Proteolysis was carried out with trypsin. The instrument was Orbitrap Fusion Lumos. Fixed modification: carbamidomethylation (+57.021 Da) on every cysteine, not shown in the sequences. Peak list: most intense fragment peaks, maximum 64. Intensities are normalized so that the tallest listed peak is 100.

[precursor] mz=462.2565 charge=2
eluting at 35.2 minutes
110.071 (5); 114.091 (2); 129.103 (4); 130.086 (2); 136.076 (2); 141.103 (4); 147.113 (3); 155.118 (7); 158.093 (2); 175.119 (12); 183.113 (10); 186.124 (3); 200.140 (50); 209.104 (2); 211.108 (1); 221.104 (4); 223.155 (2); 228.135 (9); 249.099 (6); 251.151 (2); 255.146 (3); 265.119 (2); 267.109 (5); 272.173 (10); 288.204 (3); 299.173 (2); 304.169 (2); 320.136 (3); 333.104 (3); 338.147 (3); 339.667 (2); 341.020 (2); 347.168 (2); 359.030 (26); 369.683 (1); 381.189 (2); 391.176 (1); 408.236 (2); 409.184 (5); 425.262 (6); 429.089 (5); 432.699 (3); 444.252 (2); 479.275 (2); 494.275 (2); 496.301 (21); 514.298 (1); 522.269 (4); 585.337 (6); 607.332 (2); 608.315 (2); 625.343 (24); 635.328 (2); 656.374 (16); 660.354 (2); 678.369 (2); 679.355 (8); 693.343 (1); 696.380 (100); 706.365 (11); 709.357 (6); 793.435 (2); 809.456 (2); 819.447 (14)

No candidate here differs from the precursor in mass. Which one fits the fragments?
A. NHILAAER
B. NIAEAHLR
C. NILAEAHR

Choice B (NIAEAHLR).

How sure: 99%
Labelled peaks: H immonium at 110.071, y1-NH3 at 158.093, y1 at 175.119, a2 at 200.140, internal AH at 209.104, b2-NH3 at 211.108, internal HL-CO at 223.155, b2 at 228.135, internal HL at 251.151, y2 at 288.204, b3 at 299.173, y5-H2O++ at 304.169, internal EAH-H2O at 320.136, internal EAH at 338.147, y3-NH3 at 408.236, internal AEAH at 409.184, y3 at 425.262, y4-NH3 at 479.275, y4 at 496.301, y5-H2O at 607.332, y5-NH3 at 608.315, y5 at 625.343, y6-H2O at 678.369, y6-NH3 at 679.355, y6 at 696.380